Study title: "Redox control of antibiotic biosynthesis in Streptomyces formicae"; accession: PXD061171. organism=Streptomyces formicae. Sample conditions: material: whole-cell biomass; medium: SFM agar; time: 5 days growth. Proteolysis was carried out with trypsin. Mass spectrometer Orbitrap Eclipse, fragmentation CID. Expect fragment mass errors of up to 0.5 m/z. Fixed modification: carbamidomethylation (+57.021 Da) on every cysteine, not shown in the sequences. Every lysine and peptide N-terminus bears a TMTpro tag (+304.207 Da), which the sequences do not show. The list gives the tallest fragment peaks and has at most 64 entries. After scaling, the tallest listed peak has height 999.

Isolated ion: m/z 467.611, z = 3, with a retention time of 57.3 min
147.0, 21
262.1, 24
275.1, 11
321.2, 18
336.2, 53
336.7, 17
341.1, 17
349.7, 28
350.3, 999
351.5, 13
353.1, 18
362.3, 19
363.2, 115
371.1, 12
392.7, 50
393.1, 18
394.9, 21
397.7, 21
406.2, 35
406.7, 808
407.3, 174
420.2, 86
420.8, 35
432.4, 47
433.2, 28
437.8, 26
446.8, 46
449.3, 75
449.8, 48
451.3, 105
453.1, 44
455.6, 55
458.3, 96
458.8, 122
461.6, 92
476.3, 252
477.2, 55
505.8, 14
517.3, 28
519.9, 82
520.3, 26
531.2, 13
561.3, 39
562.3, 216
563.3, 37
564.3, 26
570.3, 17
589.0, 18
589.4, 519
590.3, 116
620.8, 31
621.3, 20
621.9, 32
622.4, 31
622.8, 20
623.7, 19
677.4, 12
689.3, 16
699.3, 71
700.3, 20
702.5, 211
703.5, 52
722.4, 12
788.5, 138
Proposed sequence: GAEHLLLTSR [99%]
Modified residues: only the fixed ones | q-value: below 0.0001 | Organism: Streptomyces formicae | Precursor neutral mass: 1399.811 Da
Fragment matches: 262.1 [y(2)], 363.2 [y(3)], 476.3 [y(4)], 589.4 [y(5)], 702.5 [y(6)], 420.2 [y(7)^2], 562.3 [b(3)], 699.3 [b(4)], 350.3 [b(4)^2], 406.7 [b(5)^2], 519.9 [b(7)^2], 458.3 [y(4)-H2O], 461.6 [precursor-H2O^3], 477.2 [y(4)+i], 563.3 [b(3)+i], 590.3 [y(5)+i], 700.3 [b(4)+i], 703.5 [y(6)+i]